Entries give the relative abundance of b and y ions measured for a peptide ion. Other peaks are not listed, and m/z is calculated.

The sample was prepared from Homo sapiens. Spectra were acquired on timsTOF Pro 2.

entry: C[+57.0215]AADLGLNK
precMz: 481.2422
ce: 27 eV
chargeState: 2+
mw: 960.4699
m_z: [303.112,374.240,418.139,431.261,531.223,544.345,588.245,659.372,730.409,801.446]
RelativeIntensity: [49,61,61,52,45,84,59,79,100,94]
ann: ["b3","y3","b4","y4","b5","y5","b6","y6","y7","y8"]

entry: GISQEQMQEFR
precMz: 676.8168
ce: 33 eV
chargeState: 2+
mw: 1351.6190
m_z: [322.187,386.203,451.230,515.246,579.289,710.329,838.388,967.430,1095.489,1182.521]
RelativeIntensity: [59,54,59,40,44,61,100,45,54,31]
ann: ["y2","b4","y3","b5","y4","y5","y6","y7","y8","y9"]

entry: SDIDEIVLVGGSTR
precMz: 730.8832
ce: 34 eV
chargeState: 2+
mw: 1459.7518
m_z: [363.199,420.220,431.177,477.242,560.220,576.310,673.304,689.394,772.372,788.462,885.456,901.547,984.525,1145.616,1185.600]
RelativeIntensity: [100,57,54,60,55,74,42,49,72,44,55,79,40,44,7]
ann: ["y3","y4","b4","y5","b5","y6","b6","y7","b7","y8","b8","y9","b9","y11","b12"]

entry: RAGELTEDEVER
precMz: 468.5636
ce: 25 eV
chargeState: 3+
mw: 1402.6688
m_z: [304.162,403.230,414.210,436.709,527.294,532.273,624.291,628.341,647.299,757.384,776.342,872.411,877.390,1001.453]
RelativeIntensity: [72,23,31,24,100,66,22,25,50,48,41,29,42,43]
ann: ["y2","y3","b4","b8^2+","b5","y4","y11^2+","b6","y5","b7","y6","b8","y7","b9"]

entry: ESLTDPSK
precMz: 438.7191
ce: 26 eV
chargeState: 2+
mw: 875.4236
m_z: [331.198,446.225,547.272,660.356,747.388]
RelativeIntensity: [95,78,100,75,48]
ann: ["y3","y4","y5","y6","y7"]

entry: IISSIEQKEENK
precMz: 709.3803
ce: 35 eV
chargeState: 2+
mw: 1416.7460
m_z: [390.198,519.241,643.366,647.336,775.394,904.437,1017.521,1028.562,1104.553,1157.605,1191.585,1271.648]
RelativeIntensity: [58,95,100,73,72,58,81,37,62,53,54,38]
ann: ["y3","y4","b6","y5","y6","y7","y8","b9","y9","b10","y10","b11"]

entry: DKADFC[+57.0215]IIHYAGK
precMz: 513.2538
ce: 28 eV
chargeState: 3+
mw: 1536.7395
m_z: [288.150,401.235,430.193,438.235,575.294,612.298,647.816,688.378,737.292,850.376,961.492,963.460]
RelativeIntensity: [63,37,35,42,39,52,100,36,34,66,21,20]
ann: ["y5^2+","y7^2+","b4","y4","y5","y10^2+","y11^2+","y6","b6","b7","y8","b8"]